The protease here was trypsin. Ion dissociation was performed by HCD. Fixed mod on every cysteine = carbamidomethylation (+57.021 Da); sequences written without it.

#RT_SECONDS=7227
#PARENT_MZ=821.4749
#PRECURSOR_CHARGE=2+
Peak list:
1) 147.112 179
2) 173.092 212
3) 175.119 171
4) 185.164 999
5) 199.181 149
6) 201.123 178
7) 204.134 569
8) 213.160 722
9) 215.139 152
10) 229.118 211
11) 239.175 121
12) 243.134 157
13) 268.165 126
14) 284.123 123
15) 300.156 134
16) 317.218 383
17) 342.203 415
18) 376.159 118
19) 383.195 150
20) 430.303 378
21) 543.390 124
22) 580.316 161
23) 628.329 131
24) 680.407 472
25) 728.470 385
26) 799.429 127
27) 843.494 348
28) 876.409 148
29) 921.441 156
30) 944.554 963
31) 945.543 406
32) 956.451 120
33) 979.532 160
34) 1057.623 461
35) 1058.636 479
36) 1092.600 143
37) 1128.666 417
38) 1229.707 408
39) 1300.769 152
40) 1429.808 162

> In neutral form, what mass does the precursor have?
Applying (m/z − 1.00728) × 2 yields 1640.935 Da.

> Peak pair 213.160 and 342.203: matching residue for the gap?
With a residue mass of 129.043, glutamate (E) matches the gap of 129.043.

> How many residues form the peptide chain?
The peptide has 16 residues.

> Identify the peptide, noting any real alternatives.
IVEATALTDGQILIGK
How sure: 0.99

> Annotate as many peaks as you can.
- a2, 185.164
- y9, 944.554
- b2, 213.160
- y2, 204.134
- b7-H2O, 680.407
- y10, 1057.623
- y11, 1128.666
- b3, 342.203
- y12, 1229.707
- y7, 728.470
- y3, 317.218
- y4, 430.303
- y8, 843.494
- internal-AT, 173.092
- internal-VE, 229.118
- y1, 147.112
- internal-VE-CO, 201.123
- y14, 1429.808
- internal-LT, 215.139
- y13, 1300.769
- internal-VEA, 300.156
- y5, 543.390